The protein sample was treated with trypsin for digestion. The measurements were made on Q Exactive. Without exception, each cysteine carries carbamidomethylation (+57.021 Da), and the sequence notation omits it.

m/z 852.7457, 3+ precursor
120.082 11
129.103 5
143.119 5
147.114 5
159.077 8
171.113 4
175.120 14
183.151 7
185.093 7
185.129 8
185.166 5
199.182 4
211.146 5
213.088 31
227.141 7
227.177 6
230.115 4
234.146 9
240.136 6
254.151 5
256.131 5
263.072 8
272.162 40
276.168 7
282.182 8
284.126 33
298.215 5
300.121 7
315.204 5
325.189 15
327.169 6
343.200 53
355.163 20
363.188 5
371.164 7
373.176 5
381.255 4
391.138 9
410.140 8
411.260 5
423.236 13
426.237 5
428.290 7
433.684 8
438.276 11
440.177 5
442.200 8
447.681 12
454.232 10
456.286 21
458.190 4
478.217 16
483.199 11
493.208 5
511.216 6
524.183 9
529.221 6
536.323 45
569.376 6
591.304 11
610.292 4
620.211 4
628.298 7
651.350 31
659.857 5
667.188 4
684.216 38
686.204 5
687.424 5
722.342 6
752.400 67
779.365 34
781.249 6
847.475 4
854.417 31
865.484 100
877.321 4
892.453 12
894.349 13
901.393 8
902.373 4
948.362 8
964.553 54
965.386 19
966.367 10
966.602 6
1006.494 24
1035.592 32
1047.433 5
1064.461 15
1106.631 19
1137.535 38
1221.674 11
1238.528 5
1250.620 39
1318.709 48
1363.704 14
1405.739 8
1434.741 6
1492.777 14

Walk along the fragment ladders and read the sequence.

Charge 3+ and m/z 852.7457 put the neutral mass of the precursor at 2555.215 Da.

y-ion series, C-terminus onward, starting at 19.018 (water plus a proton):
y1 175.120: +156.102 = R
y2 276.168: +101.048 = T
y3 423.236: +147.068 = F
y4 536.323: +113.087 = L/I
y5 651.350: +115.027 = D
y6 752.400: +101.050 = T
y7 865.484: +113.084 = L/I
y8 964.553: +99.069 = V
y9 1035.592: +71.039 = A
y10 1106.631: +71.039 = A
y12 1318.709: +212.078 = a gap that may be D + P (this step gives no order)
y13 1405.739: +87.030 = S
y14 1492.777: +87.038 = S
Mass difference, last y ion to MH+: 1063.45 = a gap of unknown composition

The b ladder begins at 1.007 (a proton) and is read from the N-terminus:
b2 263.072: +262.065 = a gap that may be D + M(+15.99), or M + M (this step gives no order)
b3 410.140: +147.068 = F
b4 524.183: +114.043 = N
b5 684.216: +160.033 = C(+57.02)
b7 894.349: +210.133 = a gap that may be L/I + P (this step gives no order)
b8 965.386: +71.037 = A
b9 1064.461: +99.075 = V
b11 1238.528: +174.067 = maybe S + S

Combined: <262.065>FNC<210.133>AVSS<212.078>AAVLTDLFTR. These steps give only the mass of each gap. L is written for L/I.

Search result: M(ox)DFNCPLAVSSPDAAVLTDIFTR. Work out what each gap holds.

M(ox)D weighs 262.062, for the gap of 262.065.
PL weighs 210.137, for the gap of 210.133.
PD weighs 212.080, for the gap of 212.078.
Whole peptide: calculated 2555.204 Da, measured 2555.215.

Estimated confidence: high
Fragment ions: 120.08 -> immonium F | 143.12 -> int AV-CO | 171.11 -> int AV | 175.12 -> y1+ | 183.15 -> int PL-CO | 185.09 -> int SP | 185.13 -> int LA | 211.15 -> int PL | 213.09 -> int PD | 263.07 -> b2+ | 276.17 -> y2+ | 282.18 -> int PLA | 284.13 -> int PDA | 300.12 -> int SPD | 355.16 -> int PDAA | 381.26 -> int PLAV | 410.14 -> b3+ | 423.24 -> y3+ | 454.23 -> int PDAAV | 524.18 -> b4+ | 536.32 -> y4+ | 651.35 -> y5+ | 659.86 -> y12++ | 667.19 -> b5-NH3+ | 684.22 -> b5+ | 752.40 -> y6+ | 847.48 -> y7-H2O+ | 865.48 -> y7+ | 877.32 -> b7-NH3+ | 894.35 -> b7+ | 901.39 -> b8-CH4SO+ | 948.36 -> b8-NH3+ | 964.55 -> y8+ | 965.39 -> b8+ | 1035.59 -> y9+ | 1047.43 -> b9-NH3+ | 1064.46 -> b9+ | 1106.63 -> y10+ | 1238.53 -> b11+ | 1318.71 -> y12+ | 1405.74 -> y13+ | 1492.78 -> y14+